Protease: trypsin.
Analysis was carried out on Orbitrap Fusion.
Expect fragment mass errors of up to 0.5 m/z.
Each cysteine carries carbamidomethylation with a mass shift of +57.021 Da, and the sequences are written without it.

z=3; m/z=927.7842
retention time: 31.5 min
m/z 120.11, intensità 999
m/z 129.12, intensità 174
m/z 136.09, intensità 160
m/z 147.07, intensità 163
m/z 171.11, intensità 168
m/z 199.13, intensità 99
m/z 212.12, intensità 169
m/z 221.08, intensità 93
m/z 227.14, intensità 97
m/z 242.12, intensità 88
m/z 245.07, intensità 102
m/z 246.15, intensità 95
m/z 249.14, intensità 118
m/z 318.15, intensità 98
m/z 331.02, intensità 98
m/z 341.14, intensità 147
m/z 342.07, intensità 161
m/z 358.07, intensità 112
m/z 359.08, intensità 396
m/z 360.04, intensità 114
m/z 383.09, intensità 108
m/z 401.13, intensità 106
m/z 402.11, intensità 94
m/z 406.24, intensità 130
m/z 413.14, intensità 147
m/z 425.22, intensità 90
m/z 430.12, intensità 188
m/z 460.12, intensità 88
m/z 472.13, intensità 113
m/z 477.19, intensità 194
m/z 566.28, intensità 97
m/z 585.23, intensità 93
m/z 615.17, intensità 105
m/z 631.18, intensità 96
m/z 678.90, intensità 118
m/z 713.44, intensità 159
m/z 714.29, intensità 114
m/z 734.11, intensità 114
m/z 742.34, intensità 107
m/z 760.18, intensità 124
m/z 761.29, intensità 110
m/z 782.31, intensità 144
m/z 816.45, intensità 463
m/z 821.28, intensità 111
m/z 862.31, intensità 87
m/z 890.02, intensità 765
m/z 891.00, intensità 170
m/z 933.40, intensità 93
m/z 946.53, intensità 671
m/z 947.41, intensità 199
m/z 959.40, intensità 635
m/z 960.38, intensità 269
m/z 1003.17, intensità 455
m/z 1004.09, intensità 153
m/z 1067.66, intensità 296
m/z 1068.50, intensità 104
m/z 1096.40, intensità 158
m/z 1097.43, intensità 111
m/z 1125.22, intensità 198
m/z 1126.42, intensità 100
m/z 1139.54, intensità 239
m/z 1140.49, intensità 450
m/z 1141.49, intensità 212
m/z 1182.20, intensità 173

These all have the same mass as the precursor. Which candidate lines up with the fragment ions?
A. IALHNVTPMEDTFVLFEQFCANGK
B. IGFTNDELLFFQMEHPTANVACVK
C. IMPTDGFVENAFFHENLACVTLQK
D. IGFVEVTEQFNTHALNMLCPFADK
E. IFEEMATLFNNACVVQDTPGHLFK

The answer is B. Number of matched b and y ions: 5 for A, 18 for B, 5 for C, 8 for D and 2 for E.

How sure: 99%
Fragment annotation: 120.11 imm. F, 890.02 y15++, 946.53 y16++, 959.40 y9, 816.45 y14++, 1003.17 y17++, 1067.66 y18++, 1125.22 y19++, 477.19 y4, 1182.20 y20++, 171.11 b2, 147.07 y1, 713.44 b12++, 1096.40 y10, 406.24 y3, 678.90 y12++, 1097.43 y10 13C, 761.29 y7, 401.13 b4-H2O, 318.15 b3, 631.18 b6-NH3, 246.15 y2, 460.12 y4-NH3, 862.31 y8